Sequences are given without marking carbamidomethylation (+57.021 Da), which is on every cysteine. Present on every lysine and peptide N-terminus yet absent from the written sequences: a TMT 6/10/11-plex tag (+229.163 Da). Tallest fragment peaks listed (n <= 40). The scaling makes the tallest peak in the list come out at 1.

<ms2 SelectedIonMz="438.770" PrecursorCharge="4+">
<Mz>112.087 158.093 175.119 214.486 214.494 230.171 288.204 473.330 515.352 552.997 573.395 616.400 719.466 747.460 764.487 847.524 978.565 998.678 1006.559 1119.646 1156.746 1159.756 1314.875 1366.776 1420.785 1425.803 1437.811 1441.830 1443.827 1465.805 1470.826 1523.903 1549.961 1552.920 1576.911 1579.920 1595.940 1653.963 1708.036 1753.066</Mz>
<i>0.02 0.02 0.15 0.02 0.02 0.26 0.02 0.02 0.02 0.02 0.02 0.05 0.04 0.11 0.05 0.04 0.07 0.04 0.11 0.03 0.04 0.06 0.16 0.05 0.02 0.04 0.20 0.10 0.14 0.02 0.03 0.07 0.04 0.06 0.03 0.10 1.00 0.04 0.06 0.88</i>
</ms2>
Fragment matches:
| m/z | ion |
|---|---|
| 175.12 | y1 |
| 747.46 | b2 |
| 1006.56 | b4 |
| 1119.65 | b5 |
| 158.09 | y1-NH3 |
| 515.35 | y2-NH3 |
| 616.40 | y3-NH3 |
| 719.47 | a2 |
| 847.52 | a3 |
| 978.57 | a4 |
| 112.09 | immonium R-NH3 |
| 230.17 | intact tag |
Proposed peptide: CKQMITKR
Estimated confidence: very likely
Alternative assignments: none close
Chemical formula: C67[13C]12H141N18[15N]3O18S2 | Theoretical neutral mass: 1751.0519 Da | Protein match: Golgi apparatus protein 1 (GLG1, Q92896) | Location: 917-924 | Organism: Homo sapiens | Order taken from the database: C1-K2, Q3-M4, T6-K7

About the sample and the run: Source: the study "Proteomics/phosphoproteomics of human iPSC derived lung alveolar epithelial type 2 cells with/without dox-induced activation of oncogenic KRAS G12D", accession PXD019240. The sample is from Homo sapiens. Experimental condition: strain: iPSC line with NKX2-1 GFP and SFTPC tdTomato reporters; material: iPSC-derived alveolar epithelial type 2 cells; genotype: doxycycline-inducible KRAS G12D in AAVS1; extract: whole proteome; tmt mix: doxycycline vs vehicle. Digestion was done with trypsin. Measurements were performed with Q Exactive HF-X as the instrument. Peaks come from MaxQuant's processed lists, in which most multiply charged fragments are given as 1+.